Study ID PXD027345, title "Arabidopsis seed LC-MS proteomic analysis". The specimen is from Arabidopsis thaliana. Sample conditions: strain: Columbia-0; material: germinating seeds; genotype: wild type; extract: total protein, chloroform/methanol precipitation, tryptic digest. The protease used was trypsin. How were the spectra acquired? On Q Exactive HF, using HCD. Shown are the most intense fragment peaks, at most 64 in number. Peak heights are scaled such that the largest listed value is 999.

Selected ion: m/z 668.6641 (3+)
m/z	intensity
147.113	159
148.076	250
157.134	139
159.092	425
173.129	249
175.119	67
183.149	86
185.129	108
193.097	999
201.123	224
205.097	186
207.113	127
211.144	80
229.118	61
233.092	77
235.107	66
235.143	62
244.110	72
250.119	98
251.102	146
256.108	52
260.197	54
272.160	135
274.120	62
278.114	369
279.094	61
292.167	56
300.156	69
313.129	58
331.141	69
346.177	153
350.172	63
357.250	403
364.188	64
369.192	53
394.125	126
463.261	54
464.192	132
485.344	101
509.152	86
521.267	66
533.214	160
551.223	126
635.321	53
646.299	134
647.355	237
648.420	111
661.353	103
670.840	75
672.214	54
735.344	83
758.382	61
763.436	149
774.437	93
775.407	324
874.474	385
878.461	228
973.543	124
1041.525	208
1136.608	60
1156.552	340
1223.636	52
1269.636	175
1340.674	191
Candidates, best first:
  [+57.0215]-YGWSIALDYDDYKPLK (confidence 75%)
Observed mass: 2002.970 Da
What each peak is:
- 193.097: a1
- 159.092: Imm-W
- 357.250: y3
- 278.114: b2
- 1156.552: y9
- 173.129: internal-SI-CO
- 878.461: y7
- 201.123: internal-SI
- 1041.525: y8
- 1340.674: y11
- 1269.636: y10
- 533.214: b4-H2O
- 147.113: y1
- 763.436: y6
- 157.134: internal-IA-CO
- 272.160: internal-SIA
- 646.299: b5-H2O
- 464.192: b3
- 551.223: b4
- 394.125: internal-DYD
- 185.129: internal-IA
- 485.344: y4
- 250.119: a2
- 509.152: internal-DYDD
- 183.149: internal-PL-CO
- 735.344: b6
- 211.144: internal-PL
- 670.840: y11++
- 244.110: internal-GW
- 300.156: internal-ALD
- 331.141: internal-GWS
- 521.267: y8++
- 274.120: internal-WS
- 229.118: internal-LD
- 313.129: internal-GWS-H2O
- 292.167: internal-YK
- 260.197: y2
- 635.321: y10++
- 256.108: internal-WS-H2O